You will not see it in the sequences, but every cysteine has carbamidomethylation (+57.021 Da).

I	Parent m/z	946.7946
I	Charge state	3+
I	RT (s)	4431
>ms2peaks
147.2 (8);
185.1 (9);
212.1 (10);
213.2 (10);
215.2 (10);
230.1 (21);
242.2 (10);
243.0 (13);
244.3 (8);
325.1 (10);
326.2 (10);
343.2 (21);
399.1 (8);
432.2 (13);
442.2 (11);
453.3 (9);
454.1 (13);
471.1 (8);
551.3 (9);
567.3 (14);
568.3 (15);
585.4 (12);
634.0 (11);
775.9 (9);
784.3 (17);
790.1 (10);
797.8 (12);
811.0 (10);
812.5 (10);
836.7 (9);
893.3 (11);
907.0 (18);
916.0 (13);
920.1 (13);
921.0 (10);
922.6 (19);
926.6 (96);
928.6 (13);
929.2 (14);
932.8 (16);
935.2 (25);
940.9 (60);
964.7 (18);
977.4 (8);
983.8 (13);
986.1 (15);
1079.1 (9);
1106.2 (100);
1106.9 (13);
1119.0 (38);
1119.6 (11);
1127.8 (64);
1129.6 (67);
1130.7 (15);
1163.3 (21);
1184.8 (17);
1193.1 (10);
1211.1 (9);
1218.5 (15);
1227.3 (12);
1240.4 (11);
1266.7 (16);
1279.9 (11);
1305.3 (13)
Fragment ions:
147.2  y1+
212.1  b2-H2O+
230.1  b2+
343.2  b3+
432.2  y4+
453.3  b4-H2O+
567.3  b5-H2O+
585.4  b5+
634.0  y12++
893.3  y16++
928.6  y17++
940.9  prec-H2O+++
986.1  y18++
1079.1  y19++
1127.8  y20++
1129.6  y11+
1130.7  y11+ isotope
1184.8  y21++
1266.7  y12+
1305.3  y23++
Potential peptides: {"QTLQNPWDAFAEK(+43.01)HPVGSEVEGEVK": "60%"}

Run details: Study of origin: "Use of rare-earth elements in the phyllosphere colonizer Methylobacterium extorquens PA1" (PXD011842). Taxonomy: Methylorubrum extorquens PA1. The sample: strain: PA1; material: bacterial cells. Digestion: trypsin. Fragmentation by HCD; spectra measured on Orbitrap Fusion. Low-resolution MS/MS; allow 0.5 m/z on fragment masses.